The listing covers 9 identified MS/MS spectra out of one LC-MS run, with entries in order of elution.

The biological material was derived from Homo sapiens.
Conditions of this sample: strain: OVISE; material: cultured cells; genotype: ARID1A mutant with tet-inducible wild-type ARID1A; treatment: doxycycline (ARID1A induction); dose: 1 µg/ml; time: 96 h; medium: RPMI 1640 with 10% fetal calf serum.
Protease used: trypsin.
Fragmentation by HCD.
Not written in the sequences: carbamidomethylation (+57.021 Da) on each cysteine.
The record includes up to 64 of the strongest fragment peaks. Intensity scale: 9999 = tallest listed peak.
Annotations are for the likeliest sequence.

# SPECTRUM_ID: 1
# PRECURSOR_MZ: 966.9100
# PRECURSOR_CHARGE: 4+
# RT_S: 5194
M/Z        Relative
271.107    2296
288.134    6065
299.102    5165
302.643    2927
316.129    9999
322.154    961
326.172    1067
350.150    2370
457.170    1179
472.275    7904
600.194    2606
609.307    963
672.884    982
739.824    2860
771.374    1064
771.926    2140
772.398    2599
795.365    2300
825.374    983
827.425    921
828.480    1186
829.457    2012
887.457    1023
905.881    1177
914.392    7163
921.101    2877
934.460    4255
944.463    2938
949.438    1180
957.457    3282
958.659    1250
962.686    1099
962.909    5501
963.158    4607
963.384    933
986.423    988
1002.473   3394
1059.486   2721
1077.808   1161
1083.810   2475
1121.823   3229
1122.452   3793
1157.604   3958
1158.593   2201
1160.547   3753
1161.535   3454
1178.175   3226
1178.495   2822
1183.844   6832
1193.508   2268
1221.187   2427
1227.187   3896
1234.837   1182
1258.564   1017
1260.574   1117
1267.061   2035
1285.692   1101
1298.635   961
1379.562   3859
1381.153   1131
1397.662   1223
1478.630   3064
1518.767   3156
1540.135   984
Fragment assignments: 472.275 -> y4 | 828.480 -> y7 | 1157.604 -> y10 | 1285.692 -> y11 | 771.926 -> y13^2+ | 944.463 -> y16^2+ | 1059.486 -> y18^2+ | 1267.061 -> y21^2+ | 1121.823 -> y28^3+ | 1183.844 -> y30^3+ | 316.129 -> b2 | 1258.564 -> y21-17^2+ | 288.134 -> a2 | 326.172 -> PEV internal
Suggested sequence: WEGEDEDEDVKDNWDDDDDEKKEEAEVKPEVK
P(correct): 0.90
Runners-up: -
PTMs: none; Molecular formula: C162H238N40O70; Theoretical neutral mass: 3863.6293 Da; Taxon: Homo sapiens

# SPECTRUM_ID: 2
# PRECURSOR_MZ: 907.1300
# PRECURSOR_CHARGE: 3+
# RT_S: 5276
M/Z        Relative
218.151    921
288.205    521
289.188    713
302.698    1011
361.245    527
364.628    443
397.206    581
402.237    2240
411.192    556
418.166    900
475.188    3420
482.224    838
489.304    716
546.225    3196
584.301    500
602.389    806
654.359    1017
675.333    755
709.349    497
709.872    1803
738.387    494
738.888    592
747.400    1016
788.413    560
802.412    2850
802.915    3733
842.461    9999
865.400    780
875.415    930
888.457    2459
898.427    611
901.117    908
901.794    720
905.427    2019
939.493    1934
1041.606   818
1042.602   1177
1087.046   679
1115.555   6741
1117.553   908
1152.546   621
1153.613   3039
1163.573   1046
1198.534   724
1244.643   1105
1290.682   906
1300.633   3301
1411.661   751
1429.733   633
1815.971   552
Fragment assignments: 218.151 -> y2 | 289.188 -> y3 | 675.333 -> y6 | 905.427 -> y8 | 1115.555 -> y10 | 1300.633 -> y12 | 939.493 -> b8 | 1153.613 -> b10 | 1290.682 -> b11 | 709.872 -> b12^2+ | 738.387 -> b13^2+ | 802.412 -> b14^2+ | 1087.046 -> b19^2+ | 1411.661 -> y13-17 | 901.117 -> precursor-17^3+ | 738.888 -> b13^2+ M+1 | 802.915 -> b14^2+ M+1
Suggested sequence: VTRPQELDLTHQGQPITEEEQAAK at M+1
P(correct): 0.90
Runners-up: -
PTMs: none; Molecular formula: C115H188N34O42; Theoretical neutral mass: 2717.3620 Da; Taxon: Homo sapiens

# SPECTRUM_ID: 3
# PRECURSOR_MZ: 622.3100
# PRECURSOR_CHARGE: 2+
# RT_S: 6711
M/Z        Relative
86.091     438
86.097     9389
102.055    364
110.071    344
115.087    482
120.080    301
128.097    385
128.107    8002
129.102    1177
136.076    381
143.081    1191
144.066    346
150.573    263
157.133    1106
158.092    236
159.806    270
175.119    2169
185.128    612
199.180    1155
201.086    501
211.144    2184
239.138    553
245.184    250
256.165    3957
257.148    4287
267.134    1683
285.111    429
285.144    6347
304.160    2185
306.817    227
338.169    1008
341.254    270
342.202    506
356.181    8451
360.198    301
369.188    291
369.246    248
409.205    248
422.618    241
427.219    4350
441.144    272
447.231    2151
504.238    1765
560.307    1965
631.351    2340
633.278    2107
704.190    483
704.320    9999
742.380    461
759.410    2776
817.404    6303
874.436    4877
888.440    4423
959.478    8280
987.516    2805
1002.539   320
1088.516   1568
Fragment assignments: 175.119 -> y1 | 304.160 -> y2 | 504.238 -> y4 | 633.278 -> y5 | 704.320 -> y6 | 817.404 -> y7 | 409.205 -> y7^2+ | 888.440 -> y8 | 959.478 -> y9 | 1088.516 -> y10 | 285.144 -> b2 | 356.181 -> b3 | 427.219 -> b4 | 158.092 -> y1-17 | 267.134 -> b2-18 | 338.169 -> b3-18 | 128.107 -> a1 | 257.148 -> a2 | 115.087 -> AA-28 internal | 143.081 -> AA internal | 157.133 -> AI-28 internal | 185.128 -> AI internal | 201.086 -> EA internal | 256.165 -> AAI internal | 86.097 -> imm L/I | 102.055 -> imm E
Suggested sequence: [+42.0106]-LEAAIAEAEER
P(correct): 0.99
Runners-up: -
PTMs: acetylation on the N-terminus; Molecular formula: C52H86N14O21; Theoretical neutral mass: 1242.6092 Da; Taxon: Homo sapiens

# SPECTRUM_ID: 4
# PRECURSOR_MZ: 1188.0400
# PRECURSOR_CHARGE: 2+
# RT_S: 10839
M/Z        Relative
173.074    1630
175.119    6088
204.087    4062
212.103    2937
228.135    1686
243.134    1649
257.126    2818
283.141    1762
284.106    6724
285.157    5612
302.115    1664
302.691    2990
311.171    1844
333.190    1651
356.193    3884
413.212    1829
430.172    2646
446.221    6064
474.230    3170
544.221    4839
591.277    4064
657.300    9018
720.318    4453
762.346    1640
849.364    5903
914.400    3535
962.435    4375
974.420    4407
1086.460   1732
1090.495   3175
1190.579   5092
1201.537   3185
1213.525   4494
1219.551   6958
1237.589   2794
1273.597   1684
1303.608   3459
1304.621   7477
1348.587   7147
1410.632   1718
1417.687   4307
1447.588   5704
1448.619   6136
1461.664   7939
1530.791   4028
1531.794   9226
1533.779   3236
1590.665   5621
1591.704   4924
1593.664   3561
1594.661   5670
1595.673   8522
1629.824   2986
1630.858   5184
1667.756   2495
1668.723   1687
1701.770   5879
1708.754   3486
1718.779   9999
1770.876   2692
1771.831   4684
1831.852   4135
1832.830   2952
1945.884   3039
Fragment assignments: 175.119 -> y1 | 333.190 -> y3 | 591.277 -> y5 | 720.318 -> y6 | 849.364 -> y7 | 962.435 -> y8 | 1090.495 -> y9 | 1219.551 -> y10 | 1348.587 -> y11 | 1461.664 -> y12 | 1718.779 -> y14 | 1831.852 -> y15 | 1945.884 -> y16 | 302.115 -> b2 | 430.172 -> b3 | 544.221 -> b4 | 657.300 -> b5 | 914.400 -> b7 | 1201.537 -> y10-18 | 1701.770 -> y14-17 | 284.106 -> b2-18 | 356.193 -> QNI internal
Suggested sequence: [+42.0106]-MQQNIQELEEQLEEEESAR
P(correct): 0.99
Runners-up: -
PTMs: acetylation on the N-terminus; Molecular formula: C96H155N27O41S; Theoretical neutral mass: 2374.0594 Da; Taxon: Homo sapiens

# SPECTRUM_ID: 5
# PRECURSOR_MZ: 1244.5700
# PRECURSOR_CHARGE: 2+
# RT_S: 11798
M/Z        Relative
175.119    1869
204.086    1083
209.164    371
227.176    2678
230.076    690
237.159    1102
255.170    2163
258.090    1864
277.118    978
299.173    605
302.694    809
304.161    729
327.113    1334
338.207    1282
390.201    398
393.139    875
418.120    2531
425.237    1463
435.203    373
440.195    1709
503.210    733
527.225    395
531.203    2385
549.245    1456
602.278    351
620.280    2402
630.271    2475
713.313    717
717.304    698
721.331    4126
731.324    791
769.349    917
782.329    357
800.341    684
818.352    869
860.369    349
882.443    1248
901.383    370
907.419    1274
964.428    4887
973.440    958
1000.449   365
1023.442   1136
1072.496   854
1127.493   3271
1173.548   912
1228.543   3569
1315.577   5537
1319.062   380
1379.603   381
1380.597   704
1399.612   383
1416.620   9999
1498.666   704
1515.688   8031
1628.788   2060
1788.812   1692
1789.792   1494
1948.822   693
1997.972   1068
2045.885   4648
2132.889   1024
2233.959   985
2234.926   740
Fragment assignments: 175.119 -> y1 | 304.161 -> y2 | 435.203 -> y3 | 549.245 -> y4 | 620.280 -> y5 | 721.331 -> y6 | 907.419 -> y7 | 964.428 -> y8 | 1127.493 -> y9 | 1228.543 -> y10 | 1315.577 -> y11 | 1416.620 -> y12 | 1515.688 -> y13 | 1628.788 -> y14 | 1788.812 -> y15 | 1948.822 -> y16 | 2045.885 -> y17 | 1023.442 -> y17^2+ | 2132.889 -> y18 | 2233.959 -> y19 | 255.170 -> b2 | 860.369 -> b7 | 973.440 -> b8 | 1072.496 -> b9 | 1173.548 -> b10 | 602.278 -> y5-18 | 1399.612 -> y12-17 | 1498.666 -> y13-17 | 237.159 -> b2-18 | 338.207 -> b3-18 | 425.237 -> b4-18 | 227.176 -> a2 | 258.090 -> PC internal | 418.120 -> PCC internal | 531.203 -> PCCI internal | 630.271 -> PCCIV internal | 731.324 -> PCCIVT internal
Suggested sequence: [+42.0106]-LVTSPCCIVTSTYGWTANMER
P(correct): 0.99
Runners-up: -
PTMs: acetylation on the N-terminus; Molecular formula: C106H166N28O35S3; Theoretical neutral mass: 2487.1233 Da; Taxon: Homo sapiens

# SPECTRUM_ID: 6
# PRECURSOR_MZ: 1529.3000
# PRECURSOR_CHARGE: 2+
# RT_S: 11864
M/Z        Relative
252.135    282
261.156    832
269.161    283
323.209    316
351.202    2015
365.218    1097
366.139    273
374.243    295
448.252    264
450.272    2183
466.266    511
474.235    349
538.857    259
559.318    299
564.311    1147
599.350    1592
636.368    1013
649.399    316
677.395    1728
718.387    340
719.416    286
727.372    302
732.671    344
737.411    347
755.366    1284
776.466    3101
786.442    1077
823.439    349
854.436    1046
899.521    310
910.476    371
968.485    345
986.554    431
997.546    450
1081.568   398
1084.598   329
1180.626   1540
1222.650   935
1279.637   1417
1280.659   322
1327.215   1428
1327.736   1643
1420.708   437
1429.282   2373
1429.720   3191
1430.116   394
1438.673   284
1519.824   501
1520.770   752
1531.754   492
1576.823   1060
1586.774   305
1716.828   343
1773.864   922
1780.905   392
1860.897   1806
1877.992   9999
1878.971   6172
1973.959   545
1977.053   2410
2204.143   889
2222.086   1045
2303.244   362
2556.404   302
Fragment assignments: 261.156 -> y2 | 374.243 -> y3 | 599.350 -> y5 | 823.439 -> y7 | 910.476 -> y8 | 1222.650 -> y12 | 1519.824 -> y15 | 1576.823 -> y16 | 1780.905 -> y18 | 1877.992 -> y19 | 1977.053 -> y20 | 2204.143 -> y22 | 2303.244 -> y23 | 2556.404 -> y26 | 1327.215 -> y27^2+ | 1429.282 -> y29^2+ | 755.366 -> b8 | 854.436 -> b9 | 968.485 -> b10 | 1081.568 -> b11 | 1180.626 -> b12 | 727.372 -> a8 | 1520.770 -> precursor-17^2+ | 252.135 -> PPG internal | 351.202 -> PPGV internal | 450.272 -> PPGVV internal | 564.311 -> PPGVVN internal
Suggested sequence: EAGFPPGVVNIVPGFGPTVGAAISSHPQINK
P(correct): 0.98
Runners-up: -
PTMs: none; Molecular formula: C140H217N37O40; Theoretical neutral mass: 3056.6084 Da; Taxon: Homo sapiens

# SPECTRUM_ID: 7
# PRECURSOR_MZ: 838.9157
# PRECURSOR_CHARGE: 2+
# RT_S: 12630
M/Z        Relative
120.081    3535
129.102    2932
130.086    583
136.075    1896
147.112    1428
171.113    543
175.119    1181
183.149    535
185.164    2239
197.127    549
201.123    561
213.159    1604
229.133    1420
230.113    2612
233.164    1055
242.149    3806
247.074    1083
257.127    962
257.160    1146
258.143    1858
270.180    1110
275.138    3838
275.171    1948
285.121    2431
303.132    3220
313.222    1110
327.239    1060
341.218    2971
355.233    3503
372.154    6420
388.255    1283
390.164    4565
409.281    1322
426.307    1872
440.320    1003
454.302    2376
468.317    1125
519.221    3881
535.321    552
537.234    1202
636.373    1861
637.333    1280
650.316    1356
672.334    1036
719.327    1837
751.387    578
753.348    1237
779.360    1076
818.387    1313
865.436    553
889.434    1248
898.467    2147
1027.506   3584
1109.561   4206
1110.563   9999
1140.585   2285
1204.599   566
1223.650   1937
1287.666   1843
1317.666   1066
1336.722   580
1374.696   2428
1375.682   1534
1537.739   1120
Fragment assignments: 147.112 -> y1 | 275.171 -> y2 | 388.255 -> y3 | 535.321 -> y4 | 636.373 -> y5 | 751.387 -> y6 | 898.467 -> y7 | 1027.506 -> y8 | 1140.585 -> y9 | 1287.666 -> y10 | 1374.696 -> y11 | 1537.739 -> y12 | 303.132 -> b2 | 390.164 -> b3 | 537.234 -> b4 | 650.316 -> b5 | 779.360 -> b6 | 129.102 -> y1-18 | 130.086 -> y1-17 | 257.160 -> y2-18 | 258.143 -> y2-17 | 285.121 -> b2-18 | 372.154 -> b3-18 | 519.221 -> b4-18 | 275.138 -> a2 | 242.149 -> IQ internal | 120.081 -> imm F | 136.075 -> imm Y
Suggested sequence: [+42.0106]-PYSFIEFDTFIQK
P(correct): 0.99
Runners-up: -
PTMs: acetylation on the N-terminus; Molecular formula: C82H113N15O23; Theoretical neutral mass: 1675.8134 Da; Taxon: Homo sapiens
Looks chimeric with: VLGALLPFLDAQYQK (2+, m/z 838.47): 213.159 -> b2 | 270.180 -> b3 | 341.218 -> b4 | 454.302 -> b5 | 865.436 -> y7 | 1109.561 -> y9

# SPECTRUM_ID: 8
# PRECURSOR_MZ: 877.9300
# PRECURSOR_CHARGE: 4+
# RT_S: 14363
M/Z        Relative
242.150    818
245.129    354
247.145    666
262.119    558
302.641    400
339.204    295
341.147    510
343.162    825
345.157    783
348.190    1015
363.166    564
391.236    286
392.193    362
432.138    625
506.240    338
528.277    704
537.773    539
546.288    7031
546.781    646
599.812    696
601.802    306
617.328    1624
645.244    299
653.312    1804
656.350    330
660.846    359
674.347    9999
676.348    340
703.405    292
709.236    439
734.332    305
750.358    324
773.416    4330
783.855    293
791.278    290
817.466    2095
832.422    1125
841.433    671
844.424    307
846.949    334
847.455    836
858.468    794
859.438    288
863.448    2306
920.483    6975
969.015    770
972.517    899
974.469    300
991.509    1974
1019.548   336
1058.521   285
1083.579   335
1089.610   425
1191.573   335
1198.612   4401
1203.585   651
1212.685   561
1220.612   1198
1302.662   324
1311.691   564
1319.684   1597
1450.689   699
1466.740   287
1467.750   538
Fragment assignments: 348.190 -> y4 | 546.288 -> y6 | 617.328 -> y7 | 674.347 -> y8 | 773.416 -> y9 | 920.483 -> y10 | 1019.548 -> y11 | 1450.689 -> y15 | 245.129 -> b2 | 392.193 -> b3 | 653.312 -> b5 | 750.358 -> b6 | 863.448 -> b7 | 991.509 -> b8 | 1220.612 -> b10 | 1319.684 -> b11 | 1466.740 -> b12 | 528.277 -> y6-18 | 974.469 -> b8-17 | 1203.585 -> b10-17 | 1302.662 -> b11-17 | 242.150 -> IQ internal | 247.145 -> VF internal | 262.119 -> FN internal | 339.204 -> PIQ internal | 343.162 -> PTGS internal | 345.157 -> FNT-18 internal | 363.166 -> FNT internal | 432.138 -> NSDD internal | 506.240 -> PFFN internal | 1467.750 -> b12 M+1
Suggested sequence: FPFFNPIQTQVFNTVYNSDDNVFVGAPTGSGK at M+1
P(correct): 0.85
Runners-up: -
PTMs: none; Molecular formula: C162H231N39O49; Theoretical neutral mass: 3506.6783 Da; Taxon: Homo sapiens

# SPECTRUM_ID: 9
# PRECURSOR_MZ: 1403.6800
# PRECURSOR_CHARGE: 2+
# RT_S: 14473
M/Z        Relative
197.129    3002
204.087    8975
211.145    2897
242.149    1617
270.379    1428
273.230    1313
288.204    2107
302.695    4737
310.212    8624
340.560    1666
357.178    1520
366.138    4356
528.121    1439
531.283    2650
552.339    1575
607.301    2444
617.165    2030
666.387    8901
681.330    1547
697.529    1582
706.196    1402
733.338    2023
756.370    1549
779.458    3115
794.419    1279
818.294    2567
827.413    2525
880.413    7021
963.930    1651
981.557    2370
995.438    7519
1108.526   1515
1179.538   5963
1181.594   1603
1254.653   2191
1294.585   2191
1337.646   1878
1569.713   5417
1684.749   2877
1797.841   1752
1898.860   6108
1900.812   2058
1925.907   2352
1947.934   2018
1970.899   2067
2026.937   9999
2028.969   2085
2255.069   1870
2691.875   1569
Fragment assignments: 288.204 -> y2 | 531.283 -> y4 | 733.338 -> y6 | 880.413 -> y7 | 995.438 -> y8 | 1108.526 -> y9 | 1294.585 -> y11 | 1569.713 -> y13 | 1684.749 -> y14 | 1797.841 -> y15 | 1898.860 -> y16 | 2026.937 -> y18 | 211.145 -> b2 | 310.212 -> b3 | 552.339 -> b5 | 666.387 -> b6 | 779.458 -> b7 | 1337.646 -> y24-18^2+ | 197.129 -> PV internal | 242.149 -> LGA internal | 357.178 -> IEN internal
Suggested sequence: IPVIENLGATLDQFDAIDFSDNEIR at M+1
P(correct): 0.85
Runners-up: -
PTMs: none; Molecular formula: C124H193N31O43; Theoretical neutral mass: 2804.3869 Da; Taxon: Homo sapiens